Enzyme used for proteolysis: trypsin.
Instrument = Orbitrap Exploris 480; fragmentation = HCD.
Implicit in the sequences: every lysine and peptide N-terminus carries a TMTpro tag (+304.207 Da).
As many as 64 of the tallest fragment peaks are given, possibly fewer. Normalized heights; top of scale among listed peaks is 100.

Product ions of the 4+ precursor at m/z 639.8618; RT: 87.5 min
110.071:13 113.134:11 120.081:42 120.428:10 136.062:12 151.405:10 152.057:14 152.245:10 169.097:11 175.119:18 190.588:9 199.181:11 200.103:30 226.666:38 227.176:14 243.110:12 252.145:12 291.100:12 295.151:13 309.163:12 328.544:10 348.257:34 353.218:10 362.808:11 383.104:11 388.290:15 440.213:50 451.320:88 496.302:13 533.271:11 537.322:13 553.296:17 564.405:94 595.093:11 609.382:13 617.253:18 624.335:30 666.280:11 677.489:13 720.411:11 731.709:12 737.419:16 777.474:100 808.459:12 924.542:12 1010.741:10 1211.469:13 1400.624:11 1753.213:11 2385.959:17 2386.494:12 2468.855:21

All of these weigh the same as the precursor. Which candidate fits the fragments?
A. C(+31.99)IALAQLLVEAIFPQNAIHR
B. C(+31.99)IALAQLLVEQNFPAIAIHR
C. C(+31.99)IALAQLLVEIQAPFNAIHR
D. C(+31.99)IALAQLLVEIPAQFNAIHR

B fits best. Count of matched b and y ions: 7 for A, 10 for B, 7 for C and 7 for D.

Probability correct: 0.90
Explained peaks:
110.071 → Imm-H
120.081 → Imm-F
175.119 → y1
295.151 → y2-17
353.218 → int PAIA
440.213 → b1
496.302 → y4
553.296 → b2
609.382 → y5
624.335 → b3
737.419 → b4
777.474 → y7
808.459 → b5
924.542 → y8